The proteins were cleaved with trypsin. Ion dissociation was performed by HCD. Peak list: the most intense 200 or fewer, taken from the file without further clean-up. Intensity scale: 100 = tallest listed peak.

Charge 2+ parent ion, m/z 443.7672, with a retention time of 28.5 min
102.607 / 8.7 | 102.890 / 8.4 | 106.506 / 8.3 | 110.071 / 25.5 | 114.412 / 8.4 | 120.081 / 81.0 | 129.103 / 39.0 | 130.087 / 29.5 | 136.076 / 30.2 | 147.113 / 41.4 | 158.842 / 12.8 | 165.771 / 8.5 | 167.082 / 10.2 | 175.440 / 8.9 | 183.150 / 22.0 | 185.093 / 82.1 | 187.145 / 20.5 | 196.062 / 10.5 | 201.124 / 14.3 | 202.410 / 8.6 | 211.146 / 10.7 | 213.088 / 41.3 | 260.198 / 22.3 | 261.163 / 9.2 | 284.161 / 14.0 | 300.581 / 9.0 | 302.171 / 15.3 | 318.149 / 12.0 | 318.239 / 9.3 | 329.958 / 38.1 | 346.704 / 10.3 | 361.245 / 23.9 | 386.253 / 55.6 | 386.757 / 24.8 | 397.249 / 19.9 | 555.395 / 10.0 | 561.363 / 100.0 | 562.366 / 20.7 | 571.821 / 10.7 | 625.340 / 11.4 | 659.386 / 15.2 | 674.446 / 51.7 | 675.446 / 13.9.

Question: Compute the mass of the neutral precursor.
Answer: Evaluating 2 × (m/z − 1.00728) gives 885.520 Da.

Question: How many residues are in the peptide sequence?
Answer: 8 residues in total.

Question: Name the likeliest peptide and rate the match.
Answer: {"DPISLTIK": "99%"}

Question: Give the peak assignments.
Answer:
- 129.103: y1-H2O
- 130.087: y1-NH3
- 147.113: y1
- 183.150: PI-CO internal
- 185.093: a2
- 201.124: IS internal
- 211.146: PI internal
- 213.088: b2
- 260.198: y2
- 284.161: SLT-H2O internal
- 302.171: SLT internal
- 361.245: y3
- 386.253: y7²⁺
- 386.757: y7²⁺ iso1
- 561.363: y5
- 562.366: y5 iso1
- 674.446: y6
- 675.446: y6 iso1

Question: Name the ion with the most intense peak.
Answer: The ion at m/z 561.363 is y5, corresponding to the last 5 residues (SLTIK), charge 1+.

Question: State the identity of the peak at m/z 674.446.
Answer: The signal at m/z 674.446 corresponds to y6, namely the last 6 residues (ISLTIK), charge 1+.

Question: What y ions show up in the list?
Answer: y1, y2, y3, y5, y6 and y7.